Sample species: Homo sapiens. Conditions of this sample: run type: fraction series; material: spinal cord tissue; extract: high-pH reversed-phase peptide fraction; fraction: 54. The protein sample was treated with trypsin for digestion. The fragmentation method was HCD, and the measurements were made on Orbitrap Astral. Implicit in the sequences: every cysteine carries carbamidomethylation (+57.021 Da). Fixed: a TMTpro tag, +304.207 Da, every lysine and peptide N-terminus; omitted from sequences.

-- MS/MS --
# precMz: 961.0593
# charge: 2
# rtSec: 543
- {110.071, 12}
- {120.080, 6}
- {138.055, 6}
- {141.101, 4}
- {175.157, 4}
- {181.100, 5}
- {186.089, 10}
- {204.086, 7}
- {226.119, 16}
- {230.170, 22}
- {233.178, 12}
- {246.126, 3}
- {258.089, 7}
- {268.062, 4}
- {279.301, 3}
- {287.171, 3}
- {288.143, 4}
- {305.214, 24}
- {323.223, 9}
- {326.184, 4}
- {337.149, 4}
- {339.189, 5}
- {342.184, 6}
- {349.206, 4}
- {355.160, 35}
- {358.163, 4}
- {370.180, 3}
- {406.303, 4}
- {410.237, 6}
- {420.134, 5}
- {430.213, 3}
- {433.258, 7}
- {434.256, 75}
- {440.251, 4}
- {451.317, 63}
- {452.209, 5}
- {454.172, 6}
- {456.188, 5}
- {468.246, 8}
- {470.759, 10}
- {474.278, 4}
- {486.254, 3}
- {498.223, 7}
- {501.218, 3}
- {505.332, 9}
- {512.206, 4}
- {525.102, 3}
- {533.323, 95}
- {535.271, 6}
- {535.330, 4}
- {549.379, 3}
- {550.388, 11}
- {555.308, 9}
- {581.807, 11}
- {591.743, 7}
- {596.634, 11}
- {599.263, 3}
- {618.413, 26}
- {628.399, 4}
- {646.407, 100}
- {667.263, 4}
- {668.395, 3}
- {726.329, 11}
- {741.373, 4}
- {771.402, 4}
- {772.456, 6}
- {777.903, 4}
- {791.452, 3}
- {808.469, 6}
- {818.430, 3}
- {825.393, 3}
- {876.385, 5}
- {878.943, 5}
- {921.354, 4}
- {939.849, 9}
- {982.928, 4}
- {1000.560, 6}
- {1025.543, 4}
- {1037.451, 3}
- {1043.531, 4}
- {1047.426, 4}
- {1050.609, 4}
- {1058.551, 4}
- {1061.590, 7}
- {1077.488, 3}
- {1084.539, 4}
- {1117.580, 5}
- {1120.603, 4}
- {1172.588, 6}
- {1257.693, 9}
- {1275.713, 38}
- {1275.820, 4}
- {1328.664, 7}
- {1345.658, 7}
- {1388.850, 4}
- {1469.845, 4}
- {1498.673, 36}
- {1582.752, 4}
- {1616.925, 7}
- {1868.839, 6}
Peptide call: EVIPQEIEEVK (prob. 99%)
Mods: only the fixed ones; Error: -1.3 ppm; Explained intensity: 55%; Bond coverage: 8 of 10; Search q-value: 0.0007; Protein: Dystonin (DST, Q03001); Protein positions: 7060-7070
Peak assignments: 226.119 -> internal PQ; 305.214 -> intact tag; 337.149 -> internal PQE-H2O; 355.160 -> internal PQE; 434.256 -> b1; 451.317 -> y1; 468.246 -> internal IPQE; 501.218 -> internal EIEE; 505.332 -> a2; 533.323 -> b2; 550.388 -> y2; 618.413 -> a3; 628.399 -> b3-H2O; 646.407 -> b3; 726.329 -> internal PQEIEE; 791.452 -> y4-NH3; 808.469 -> y4; 1000.560 -> b6; 1050.609 -> y6; 1257.693 -> y8-H2O; 1275.713 -> y8; 1469.845 -> y10-H2O